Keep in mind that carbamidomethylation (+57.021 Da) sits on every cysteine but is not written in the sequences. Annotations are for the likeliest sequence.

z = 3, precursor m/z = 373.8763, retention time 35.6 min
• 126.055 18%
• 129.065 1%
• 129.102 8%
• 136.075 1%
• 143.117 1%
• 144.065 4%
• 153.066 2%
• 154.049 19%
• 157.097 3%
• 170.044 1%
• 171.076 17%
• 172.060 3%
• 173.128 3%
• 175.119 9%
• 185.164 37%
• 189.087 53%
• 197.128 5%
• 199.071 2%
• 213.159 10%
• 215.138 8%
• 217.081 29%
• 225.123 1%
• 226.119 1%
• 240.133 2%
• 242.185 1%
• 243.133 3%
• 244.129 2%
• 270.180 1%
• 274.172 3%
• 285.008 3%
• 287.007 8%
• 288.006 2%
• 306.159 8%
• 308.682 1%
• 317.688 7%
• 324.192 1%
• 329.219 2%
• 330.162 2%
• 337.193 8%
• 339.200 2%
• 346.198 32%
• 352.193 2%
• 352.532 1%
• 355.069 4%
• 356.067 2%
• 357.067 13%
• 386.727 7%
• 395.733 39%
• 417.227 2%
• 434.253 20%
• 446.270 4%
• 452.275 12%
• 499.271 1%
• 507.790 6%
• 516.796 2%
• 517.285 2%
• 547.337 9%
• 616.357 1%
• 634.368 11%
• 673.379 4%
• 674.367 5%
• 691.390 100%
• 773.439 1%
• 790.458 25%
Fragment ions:
175.119: y1
306.159: y2
434.253: y3
547.337: y4
274.172: y4^2+
634.368: y5
317.688: y5^2+
691.390: y6
346.198: y6^2+
790.458: y7
395.733: y7^2+
452.275: y8^2+
516.796: y9^2+
217.081: b2
330.162: b3
417.227: y3-NH3
616.357: y5-H2O
308.682: y5-H2O^2+
673.379: y6-H2O
674.367: y6-NH3
337.193: y6-H2O^2+
773.439: y7-NH3
386.727: y7-H2O^2+
507.790: y9-H2O^2+
199.071: b2-H2O
189.087: a2
129.102: int. VG-CO
157.097: int. VG
185.164: int. IV-CO
213.159: int. IV
215.138: int. EI-CO
225.123: int. EI-H2O
226.119: int. VGS-H2O
242.185: int. IK
243.133: int. EI
244.129: int. VGS
270.180: int. IVG
329.219: int. SIK
First choice: SEIVGSIKMR
Confidence in the match: almost certain
Mods: none
Precursor mass error: -4.2 ppm
Bonds covered: 9 of 9
Protein's organism: Homo sapiens
Order taken from the database: none

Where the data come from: Species sampled: Homo sapiens. Proteolysis: trypsin. Spectra were acquired by HCD fragmentation.